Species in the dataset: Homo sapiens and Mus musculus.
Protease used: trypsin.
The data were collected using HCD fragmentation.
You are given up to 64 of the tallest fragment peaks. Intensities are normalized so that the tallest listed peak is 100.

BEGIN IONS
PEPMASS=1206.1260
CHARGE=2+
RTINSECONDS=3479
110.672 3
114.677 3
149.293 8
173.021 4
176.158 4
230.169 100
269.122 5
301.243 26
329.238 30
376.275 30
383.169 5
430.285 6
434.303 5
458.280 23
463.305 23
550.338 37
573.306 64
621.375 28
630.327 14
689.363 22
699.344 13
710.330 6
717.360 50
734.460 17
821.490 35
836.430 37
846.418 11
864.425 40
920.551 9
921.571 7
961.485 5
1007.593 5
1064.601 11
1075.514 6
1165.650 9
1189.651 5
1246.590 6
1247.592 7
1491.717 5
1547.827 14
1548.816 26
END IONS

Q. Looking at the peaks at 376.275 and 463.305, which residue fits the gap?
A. A difference of 87.030 is observed; it matches serine (S), residue mass 87.032.

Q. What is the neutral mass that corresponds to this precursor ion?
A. Mass (neutral) 2410.237 Da, computed as (m/z − 1.00728) × 2.

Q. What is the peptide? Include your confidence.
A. (+229.16)-VEDGSFPGGGNTGSVSLASSK(+229.16) [confident, 99%]

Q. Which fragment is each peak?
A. 230.17 (intact tag) | 269.12 (internal PGGG) | 301.24 (a1) | 329.24 (b1) | 376.28 (y1) | 383.17 (internal PGGGN) | 430.29 (a2) | 458.28 (b2) | 463.31 (y2) | 550.34 (y3) | 573.31 (b3) | 621.38 (y4) | 630.33 (b4) | 689.36 (a5) | 699.34 (b5-H2O) | 717.36 (b5) | 734.46 (y5) | 821.49 (y6) | 836.43 (a6) | 846.42 (b6-H2O) | 864.43 (b6) | 920.55 (y7) | 961.49 (b7) | 1007.59 (y8) | 1064.60 (y9) | 1075.51 (b9) | 1165.65 (y10) | 1246.59 (b11) | 1247.59 (b11 isotope) | 1547.83 (y15)

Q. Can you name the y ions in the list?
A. y1, y2, y3, y4, y5, y6, y7, y8, y9, y10 and y15.